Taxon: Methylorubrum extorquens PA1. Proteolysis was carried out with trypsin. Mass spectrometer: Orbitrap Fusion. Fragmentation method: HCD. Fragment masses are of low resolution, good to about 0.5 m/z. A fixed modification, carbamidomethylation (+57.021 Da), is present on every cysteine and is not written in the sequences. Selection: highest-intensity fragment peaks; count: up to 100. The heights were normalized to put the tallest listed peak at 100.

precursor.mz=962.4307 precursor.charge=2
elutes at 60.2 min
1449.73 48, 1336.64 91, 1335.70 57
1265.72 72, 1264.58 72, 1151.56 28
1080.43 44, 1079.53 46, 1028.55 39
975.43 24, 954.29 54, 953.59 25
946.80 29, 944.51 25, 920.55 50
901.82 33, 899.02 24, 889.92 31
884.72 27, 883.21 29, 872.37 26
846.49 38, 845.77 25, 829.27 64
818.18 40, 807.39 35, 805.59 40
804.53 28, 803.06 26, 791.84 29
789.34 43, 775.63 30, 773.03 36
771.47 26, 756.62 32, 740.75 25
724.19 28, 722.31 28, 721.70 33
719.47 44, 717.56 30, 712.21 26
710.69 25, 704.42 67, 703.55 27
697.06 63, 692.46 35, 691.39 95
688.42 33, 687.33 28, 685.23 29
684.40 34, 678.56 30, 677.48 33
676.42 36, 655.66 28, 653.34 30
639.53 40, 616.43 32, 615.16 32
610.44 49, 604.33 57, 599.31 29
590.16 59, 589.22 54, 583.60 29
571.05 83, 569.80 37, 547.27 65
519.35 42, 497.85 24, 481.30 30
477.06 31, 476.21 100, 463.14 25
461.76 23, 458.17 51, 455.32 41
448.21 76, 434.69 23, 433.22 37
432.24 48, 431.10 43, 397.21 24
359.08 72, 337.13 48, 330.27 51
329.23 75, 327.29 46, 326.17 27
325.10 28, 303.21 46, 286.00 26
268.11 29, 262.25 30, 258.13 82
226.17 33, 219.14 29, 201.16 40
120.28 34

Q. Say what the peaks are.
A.
258.13: b3
303.21: y3
329.23: b4
432.24: y4
476.21: b5
477.06: b5 isotope
547.27: y5
589.22: b6
604.33: y6
691.39: y7
692.46: y7 isotope
804.53: y8
953.59: parent-H2O++
1079.53: y10
1264.58: y12
1335.70: y13

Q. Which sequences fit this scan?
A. AGEAFIANACDLSGDEAGR, probability 0.99

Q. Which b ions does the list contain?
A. b3, b4, b5 and b6.

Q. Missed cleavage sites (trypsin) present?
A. No site was missed.

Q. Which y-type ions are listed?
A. y3, y4, y5, y6, y7, y8, y10, y12 and y13.